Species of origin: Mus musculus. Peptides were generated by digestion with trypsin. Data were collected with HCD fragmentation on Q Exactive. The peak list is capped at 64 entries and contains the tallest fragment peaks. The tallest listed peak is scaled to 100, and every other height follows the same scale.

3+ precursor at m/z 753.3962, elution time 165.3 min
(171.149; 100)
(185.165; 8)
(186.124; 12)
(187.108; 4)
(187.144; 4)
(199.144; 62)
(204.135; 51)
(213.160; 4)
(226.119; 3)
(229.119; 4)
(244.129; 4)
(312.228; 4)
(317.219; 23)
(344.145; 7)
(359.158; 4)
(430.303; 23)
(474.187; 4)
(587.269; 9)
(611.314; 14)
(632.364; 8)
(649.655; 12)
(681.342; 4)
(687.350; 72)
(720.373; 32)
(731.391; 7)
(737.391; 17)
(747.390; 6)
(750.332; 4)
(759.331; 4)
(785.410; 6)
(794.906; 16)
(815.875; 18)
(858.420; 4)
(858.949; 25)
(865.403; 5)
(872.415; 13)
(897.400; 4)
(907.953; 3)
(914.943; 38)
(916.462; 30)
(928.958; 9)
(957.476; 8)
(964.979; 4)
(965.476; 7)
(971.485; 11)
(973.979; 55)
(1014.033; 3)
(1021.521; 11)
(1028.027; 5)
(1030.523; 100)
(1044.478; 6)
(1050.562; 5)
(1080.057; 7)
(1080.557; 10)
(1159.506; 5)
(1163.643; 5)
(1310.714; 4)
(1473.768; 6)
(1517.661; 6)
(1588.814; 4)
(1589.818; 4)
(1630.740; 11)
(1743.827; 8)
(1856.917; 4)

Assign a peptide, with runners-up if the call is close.
  VVLDDKDYFLFRDSDILGK [99%]

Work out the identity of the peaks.
m/z 171.149: a(2)
m/z 1030.523: y(17)^2
m/z 687.350: y(17)^3
m/z 199.144: b(2)
m/z 973.979: y(16)^2
m/z 204.135: y(2)
m/z 914.943: b(15)^2
m/z 720.373: y(18)^3
m/z 916.462: y(15)^2
m/z 858.949: y(14)^2
m/z 430.303: y(4)
m/z 317.219: y(3)
m/z 737.391: y(12)^2
m/z 794.906: y(13)^2
m/z 649.655: y(16)^3
m/z 186.124: y(2)-H2O
m/z 971.485: b(16)^2
m/z 1021.521: y(17)-H2O^2
m/z 1080.557: y(18)^2 iso1
m/z 632.364: y(6)
m/z 185.165: internal-VL-CO
m/z 965.476: y(16)-NH3^2
m/z 1080.057: y(18)^2
m/z 344.145: internal-LDD
m/z 1473.768: y(12)
m/z 785.410: b(7)
m/z 747.390: y(7)
m/z 1028.027: b(17)^2
m/z 1163.643: y(10)
m/z 1050.562: y(9)
m/z 964.979: y(16)-H2O^2
m/z 1310.714: y(11)
m/z 312.228: b(3)
m/z 213.160: internal-VL
m/z 474.187: internal-DDKD
m/z 1589.818: y(13) iso1
m/z 187.108: y(2)-NH3
m/z 244.129: internal-DK
m/z 1588.814: y(13)
m/z 229.119: internal-LD
m/z 359.158: internal-DDK
m/z 907.953: y(15)-NH3^2